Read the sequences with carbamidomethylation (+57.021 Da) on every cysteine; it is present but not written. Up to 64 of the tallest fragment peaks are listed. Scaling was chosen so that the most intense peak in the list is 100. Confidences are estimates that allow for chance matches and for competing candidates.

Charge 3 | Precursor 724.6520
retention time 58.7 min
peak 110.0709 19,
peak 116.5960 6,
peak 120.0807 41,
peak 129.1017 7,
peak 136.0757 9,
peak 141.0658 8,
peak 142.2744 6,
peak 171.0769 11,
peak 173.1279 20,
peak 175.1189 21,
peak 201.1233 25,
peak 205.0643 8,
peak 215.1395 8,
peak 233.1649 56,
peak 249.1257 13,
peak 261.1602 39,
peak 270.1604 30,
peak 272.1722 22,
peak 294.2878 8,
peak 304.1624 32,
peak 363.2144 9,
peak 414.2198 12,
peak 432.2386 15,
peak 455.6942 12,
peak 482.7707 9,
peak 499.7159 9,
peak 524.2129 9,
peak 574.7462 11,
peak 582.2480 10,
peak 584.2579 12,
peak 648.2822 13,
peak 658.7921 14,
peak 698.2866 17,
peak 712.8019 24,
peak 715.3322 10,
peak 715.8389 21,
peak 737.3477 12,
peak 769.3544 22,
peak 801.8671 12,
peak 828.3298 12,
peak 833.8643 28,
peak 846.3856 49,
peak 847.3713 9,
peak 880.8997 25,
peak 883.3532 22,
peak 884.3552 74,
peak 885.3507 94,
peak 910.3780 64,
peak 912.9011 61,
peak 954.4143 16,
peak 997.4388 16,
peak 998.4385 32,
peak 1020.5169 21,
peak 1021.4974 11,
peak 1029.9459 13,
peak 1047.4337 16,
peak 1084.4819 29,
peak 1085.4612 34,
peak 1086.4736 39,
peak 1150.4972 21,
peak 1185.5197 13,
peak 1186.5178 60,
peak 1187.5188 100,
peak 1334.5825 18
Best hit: LSM(ox)GTELEFTHPDM(ox)SSAMR
Match probability: 70%
Lower-ranked matches: LSM(ox)GTELEFTHPDMSSAM(ox)R - 30%
Protein's organism: Toxoplasma gondii; Measured neutral mass: 2170.934 Da
Peak annotations (top candidate):
110.0709	immonium H
120.0807	immonium F
173.1279	a2
175.1189	y1
201.1233	b2
455.6942	y8++
524.2129	y9++
574.7462	y10++
648.2822	y11++
698.2866	y6
712.8019	y12++
737.3477	y13-CH4SO++
769.3544	y13++
801.8671	y14-CH4SO++
833.8643	y14++
880.8997	y16-CH4SO++
910.3780	y8
912.9011	y16++
1029.9459	y18++
1047.4337	y9
1084.4819	y10-CH4SO
1086.4736	prec++

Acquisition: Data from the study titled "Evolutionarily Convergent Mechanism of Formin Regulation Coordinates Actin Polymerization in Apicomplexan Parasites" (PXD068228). Taxonomy: Toxoplasma gondii ME49. Bead-bound proteins boiled in reducing buffer, partly separated on 12% Bis-Tris gel, Coomassie-stained, excised, reduced, alkylated, trypsin-digested in gel; 2 h C18 nanoLC on Orbitrap Eclipse, data-dependent HCD MS2. Digest: trypsin. Mass spectrometer used: Orbitrap Eclipse.